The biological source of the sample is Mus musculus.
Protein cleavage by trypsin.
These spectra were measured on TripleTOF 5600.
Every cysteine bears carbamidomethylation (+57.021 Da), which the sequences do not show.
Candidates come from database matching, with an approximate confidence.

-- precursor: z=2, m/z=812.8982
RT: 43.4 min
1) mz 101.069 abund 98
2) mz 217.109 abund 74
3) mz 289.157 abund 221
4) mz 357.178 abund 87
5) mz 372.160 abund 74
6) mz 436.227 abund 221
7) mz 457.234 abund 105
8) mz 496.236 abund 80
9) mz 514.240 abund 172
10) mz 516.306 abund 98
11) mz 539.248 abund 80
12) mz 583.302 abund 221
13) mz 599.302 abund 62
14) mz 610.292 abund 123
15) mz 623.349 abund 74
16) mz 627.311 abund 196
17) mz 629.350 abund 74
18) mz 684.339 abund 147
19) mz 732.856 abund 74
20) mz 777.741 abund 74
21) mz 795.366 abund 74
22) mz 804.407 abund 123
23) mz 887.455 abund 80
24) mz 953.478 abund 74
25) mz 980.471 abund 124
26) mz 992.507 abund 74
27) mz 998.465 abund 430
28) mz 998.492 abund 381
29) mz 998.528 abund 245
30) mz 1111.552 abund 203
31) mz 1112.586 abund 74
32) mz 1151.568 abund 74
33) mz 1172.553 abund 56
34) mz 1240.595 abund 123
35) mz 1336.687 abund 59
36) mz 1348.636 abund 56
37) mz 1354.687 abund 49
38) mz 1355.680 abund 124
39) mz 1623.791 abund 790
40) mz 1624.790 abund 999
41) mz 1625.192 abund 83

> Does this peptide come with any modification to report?
No, there is none to report.

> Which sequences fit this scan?
1. AAQNEIWQTFFGGR (0.99)

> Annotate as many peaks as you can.
998.492 [y8], 289.157 [y3], 436.227 [y4], 583.302 [y5], 1111.552 [y9], 627.311 [b6], 684.339 [y6], 980.471 [y8-H2O], 610.292 [b6-NH3], 1240.595 [y10], 101.069 [Q immonium], 795.366 [b7-H2O], 732.856 [y12-H2O++], 1172.553 [b10-NH3]

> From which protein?
V-type proton ATPase subunit a (Tcirg1, Q91W06), residues 432 to 445.

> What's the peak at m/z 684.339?
mz=684.339; ion=y6; description=the last 6 residues (TFFGGR), charge 1+